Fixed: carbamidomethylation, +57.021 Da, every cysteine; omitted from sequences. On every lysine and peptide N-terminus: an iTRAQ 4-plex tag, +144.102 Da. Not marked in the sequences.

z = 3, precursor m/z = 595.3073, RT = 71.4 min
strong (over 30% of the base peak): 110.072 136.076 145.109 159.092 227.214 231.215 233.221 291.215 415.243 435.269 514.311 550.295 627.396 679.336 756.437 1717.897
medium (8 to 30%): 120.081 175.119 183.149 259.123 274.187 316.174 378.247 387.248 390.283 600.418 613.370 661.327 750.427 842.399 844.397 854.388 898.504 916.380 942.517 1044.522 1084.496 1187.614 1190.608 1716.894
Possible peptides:
1. NGVVLEWYEDGSK (prob. 0.99)
Modified residues: only the fixed ones; Chemical formula: C75[13C]6H122N18[15N]2O25; Calculated monoisotopic mass: 1782.9032 Da; Share of listed intensity explained: 57%; Cleavages seen: 11 of 12; Precursor neutral mass: 1782.900 Da
Explained peaks:
m/z 291.215: y1
m/z 514.311: b4
m/z 756.437: b6
m/z 415.243: b3
m/z 435.269: y3
m/z 159.092: W immonium
m/z 136.076: Y immonium
m/z 627.396: b5
m/z 550.295: y4
m/z 679.336: y5
m/z 145.109: whole tag
m/z 387.248: a3
m/z 661.327: y5-H2O
m/z 274.187: y1-NH3
m/z 378.247: y2
m/z 842.399: y6
m/z 316.174: b2
m/z 942.517: b7

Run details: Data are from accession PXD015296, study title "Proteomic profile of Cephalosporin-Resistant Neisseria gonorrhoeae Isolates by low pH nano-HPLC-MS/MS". The origin of the sample is Neisseria gonorrhoeae. The study compares the whole-cell proteomes of three extended-spectrum cephalosporin-resistant Neisseria gonorrhoeae clinical isolates with the susceptible reference strain ATCC 49226 to explore resistance mechanisms. All four strains were labelled with iTRAQ 4plex, mixed, and fractionated by high-pH reversed-phase chromatography before low-pH nano-LC-MS/MS. Digestion of the proteins employed trypsin. Mass spectrometer used: Q Exactive.